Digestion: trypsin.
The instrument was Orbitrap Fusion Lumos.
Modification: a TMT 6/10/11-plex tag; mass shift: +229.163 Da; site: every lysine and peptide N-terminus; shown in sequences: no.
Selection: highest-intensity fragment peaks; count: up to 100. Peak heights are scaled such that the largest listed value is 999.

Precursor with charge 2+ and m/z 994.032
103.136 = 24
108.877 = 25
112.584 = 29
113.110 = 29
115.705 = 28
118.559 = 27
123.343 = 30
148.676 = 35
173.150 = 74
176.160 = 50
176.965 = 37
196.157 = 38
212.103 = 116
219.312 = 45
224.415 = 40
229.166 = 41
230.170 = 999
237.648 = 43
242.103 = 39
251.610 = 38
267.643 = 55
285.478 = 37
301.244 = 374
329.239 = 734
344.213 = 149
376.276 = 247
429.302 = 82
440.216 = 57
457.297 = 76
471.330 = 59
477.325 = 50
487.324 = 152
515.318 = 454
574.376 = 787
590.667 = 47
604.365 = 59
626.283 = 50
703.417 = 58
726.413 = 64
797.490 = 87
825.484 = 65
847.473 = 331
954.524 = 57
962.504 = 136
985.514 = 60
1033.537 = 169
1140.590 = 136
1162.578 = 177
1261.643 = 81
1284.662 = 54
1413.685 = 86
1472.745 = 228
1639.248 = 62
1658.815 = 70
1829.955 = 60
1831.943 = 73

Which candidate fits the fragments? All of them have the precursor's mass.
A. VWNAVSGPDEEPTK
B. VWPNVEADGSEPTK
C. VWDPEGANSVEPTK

It's B: VWPNVEADGSEPTK. In terms of matched b and y ions, the counts are 10 for A, 18 for B and 10 for C.

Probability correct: 0.99
Explained peaks: 376.28: y1; 477.33: y2; 574.38: y3; 703.42: y4; 847.47: y6; 962.50: y7; 1033.54: y8; 1162.58: y9; 1261.64: y10; 1472.75: y12; 1658.82: y13; 329.24: b1; 515.32: b2; 726.41: b4; 825.48: b5; 954.52: b6; 1140.59: b8; 1413.69: b11; 301.24: a1; 487.32: a2; 797.49: a5; 985.51: precursor-NH3++; 212.10: int. PN; 440.22: int. PNVE; 626.28: int. PNVEAD; 230.17: tag ion